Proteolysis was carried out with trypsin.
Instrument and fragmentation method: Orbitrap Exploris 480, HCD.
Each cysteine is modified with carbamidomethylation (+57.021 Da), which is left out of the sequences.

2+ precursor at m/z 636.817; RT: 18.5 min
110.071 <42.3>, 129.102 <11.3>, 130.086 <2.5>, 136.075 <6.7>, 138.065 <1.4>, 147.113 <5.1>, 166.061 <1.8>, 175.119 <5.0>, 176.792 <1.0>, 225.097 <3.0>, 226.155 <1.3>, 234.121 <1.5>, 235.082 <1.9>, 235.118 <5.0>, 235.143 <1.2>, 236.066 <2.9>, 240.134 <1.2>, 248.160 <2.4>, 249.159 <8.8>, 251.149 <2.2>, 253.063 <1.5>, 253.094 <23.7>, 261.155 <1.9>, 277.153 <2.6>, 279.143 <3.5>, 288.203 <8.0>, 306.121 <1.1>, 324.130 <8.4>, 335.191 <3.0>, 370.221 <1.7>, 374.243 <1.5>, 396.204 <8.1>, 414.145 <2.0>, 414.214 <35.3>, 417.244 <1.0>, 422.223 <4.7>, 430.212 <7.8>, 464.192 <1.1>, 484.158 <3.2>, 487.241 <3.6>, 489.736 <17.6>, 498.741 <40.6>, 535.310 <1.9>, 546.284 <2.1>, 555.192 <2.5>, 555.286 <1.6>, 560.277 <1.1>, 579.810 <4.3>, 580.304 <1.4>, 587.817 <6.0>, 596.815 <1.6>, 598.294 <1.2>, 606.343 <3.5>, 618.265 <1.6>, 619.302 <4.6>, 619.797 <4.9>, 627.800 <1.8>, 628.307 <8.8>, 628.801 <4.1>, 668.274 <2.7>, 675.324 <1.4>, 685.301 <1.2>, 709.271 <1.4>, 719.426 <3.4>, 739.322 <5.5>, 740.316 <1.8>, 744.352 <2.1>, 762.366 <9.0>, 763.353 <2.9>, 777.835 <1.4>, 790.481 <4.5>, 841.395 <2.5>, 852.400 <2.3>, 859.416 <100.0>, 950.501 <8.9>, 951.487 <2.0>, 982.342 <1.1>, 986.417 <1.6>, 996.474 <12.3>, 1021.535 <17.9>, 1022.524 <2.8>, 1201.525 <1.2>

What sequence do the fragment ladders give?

The precursor m/z of 636.817 at charge 2+ translates to a neutral mass of 1271.619 Da.

y-ion ladder, read starting at the C-terminus, from H2O plus a proton (19.018):
y1 175.119: +156.101 = R
y2 288.203: +113.084 = L/I
y3 417.244: +129.041 = E
y4 546.284: +129.040 = E
y5 675.324: +129.040 = E
y6 762.366: +87.042 = S
y7 859.416: +97.050 = P
y8 996.474: +137.058 = H
Going from the last y ion to the whole peptide (MH+): 276.15 = a gap consistent with L/I + Y

b ions: N-terminus first, starting mass one proton (1.007):
b2 277.153: +276.146 = a gap consistent with L/I + Y
b3 414.214: +137.061 = H
b5 598.294: +184.080 = a gap consistent with P + S

Putting the steps together: [276.146 Da]HPSEEELR. This is not a full sequence. I and L are not distinguished.

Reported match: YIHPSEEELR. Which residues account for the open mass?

276.146 = YI (calculated 276.147)
Peptide mass: 1271.615 Da (calculated).

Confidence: 99%
Assigned peaks:
m/z 175.119: y1
m/z 288.203: y2
m/z 417.244: y3
m/z 546.284: y4
m/z 675.324: y5
m/z 762.366: y6
m/z 859.416: y7
m/z 430.212: y7²⁺
m/z 996.474: y8
m/z 498.741: y8²⁺
m/z 555.286: y9²⁺
m/z 277.153: b2
m/z 414.214: b3
m/z 598.294: b5
m/z 744.352: y6-H2O
m/z 841.395: y7-H2O
m/z 489.736: y8-H2O²⁺
m/z 396.204: b3-H2O
m/z 249.159: a2
m/z 627.800: prec-H2O²⁺
m/z 628.307: prec-NH3²⁺
m/z 235.118: HP internal
m/z 251.149: IH internal
m/z 685.301: PSEEEL internal
m/z 110.071: H immonium
m/z 136.075: Y immonium